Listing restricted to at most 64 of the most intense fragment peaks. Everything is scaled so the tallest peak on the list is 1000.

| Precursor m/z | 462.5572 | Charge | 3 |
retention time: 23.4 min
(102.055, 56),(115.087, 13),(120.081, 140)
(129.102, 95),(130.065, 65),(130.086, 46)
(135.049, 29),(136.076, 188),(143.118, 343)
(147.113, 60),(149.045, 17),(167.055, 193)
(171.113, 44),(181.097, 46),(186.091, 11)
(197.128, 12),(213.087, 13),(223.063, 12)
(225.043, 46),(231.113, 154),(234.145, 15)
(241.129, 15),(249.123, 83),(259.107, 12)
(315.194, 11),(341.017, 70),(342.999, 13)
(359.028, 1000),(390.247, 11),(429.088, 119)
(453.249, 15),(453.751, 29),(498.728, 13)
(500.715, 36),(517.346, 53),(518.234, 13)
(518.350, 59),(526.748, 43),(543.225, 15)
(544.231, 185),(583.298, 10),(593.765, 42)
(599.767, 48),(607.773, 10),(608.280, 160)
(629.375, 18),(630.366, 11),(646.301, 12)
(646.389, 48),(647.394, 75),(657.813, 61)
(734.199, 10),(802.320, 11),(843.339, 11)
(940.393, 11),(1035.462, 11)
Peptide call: AVYC(+57.02)RC(+57.02)WRSK (0.99)
Precursor error: +0.4 ppm
Intensity explained: 29%
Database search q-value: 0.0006
Organism: Mus musculus
What each peak is:
129.102	y(1)-H2O
130.086	y(1)-NH3
136.076	immonium Y
143.118	a(2)
147.113	y(1)
171.113	b(2)
234.145	y(2)
390.247	y(3)
518.234	y(7)-NH3++
526.748	y(7)++
599.767	y(8)-NH3++
608.280	y(8)++
657.813	y(9)++
1035.462	y(7)-NH3

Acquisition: Source species: Mus musculus. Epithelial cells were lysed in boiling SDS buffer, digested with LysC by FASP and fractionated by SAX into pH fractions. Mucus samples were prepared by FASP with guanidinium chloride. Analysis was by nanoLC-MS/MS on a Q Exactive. The sample: fraction: SAX fraction pH 11. Spectra were acquired by HCD fragmentation.